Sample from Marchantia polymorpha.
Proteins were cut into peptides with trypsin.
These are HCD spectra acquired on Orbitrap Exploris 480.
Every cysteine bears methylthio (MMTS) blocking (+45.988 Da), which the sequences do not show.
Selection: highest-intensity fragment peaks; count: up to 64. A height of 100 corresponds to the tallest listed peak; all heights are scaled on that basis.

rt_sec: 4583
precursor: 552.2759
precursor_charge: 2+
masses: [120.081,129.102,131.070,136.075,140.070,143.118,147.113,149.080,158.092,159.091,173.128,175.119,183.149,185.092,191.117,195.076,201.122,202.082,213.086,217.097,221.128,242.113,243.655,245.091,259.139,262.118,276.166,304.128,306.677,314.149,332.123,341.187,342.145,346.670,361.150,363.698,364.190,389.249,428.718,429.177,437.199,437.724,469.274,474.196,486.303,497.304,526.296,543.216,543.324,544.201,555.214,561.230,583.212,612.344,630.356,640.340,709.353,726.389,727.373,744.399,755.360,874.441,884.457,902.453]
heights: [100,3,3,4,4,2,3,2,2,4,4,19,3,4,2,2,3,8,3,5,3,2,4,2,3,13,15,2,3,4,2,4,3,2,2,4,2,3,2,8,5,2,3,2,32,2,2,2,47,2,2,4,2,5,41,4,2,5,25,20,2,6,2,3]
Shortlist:
1. (-17.03)-QTFNSGPLTR (99%)
Modified residues: cyclisation to pyroglutamate on the N-terminus; Theoretical neutral mass: 1102.5407 Da; Precursor error: -3.1 ppm; Intensity explained: 79%; Backbone bonds with an ion: 8 of 9; Observed mass: 1102.537 Da
What each peak is:
175.119,y1
276.166,y2
389.249,y3
486.303,y4
543.324,y5
630.356,y6
744.399,y7
213.086,b2
474.196,b4
561.230,b5
158.092,y1-NH3
259.139,y2-NH3
469.274,y4-NH3
526.296,y5-NH3
612.344,y6-H2O
306.677,y6-H2O 2+
726.389,y7-H2O
727.373,y7-NH3
363.698,y7-H2O 2+
364.190,y7-NH3 2+
874.441,y8-NH3
437.724,y8-NH3 2+
195.076,b2-H2O
342.145,b3-H2O
543.216,b5-H2O
544.201,b5-NH3
185.092,a2
202.082,int NS
242.113,int SGP
262.118,int FN
120.081,imm F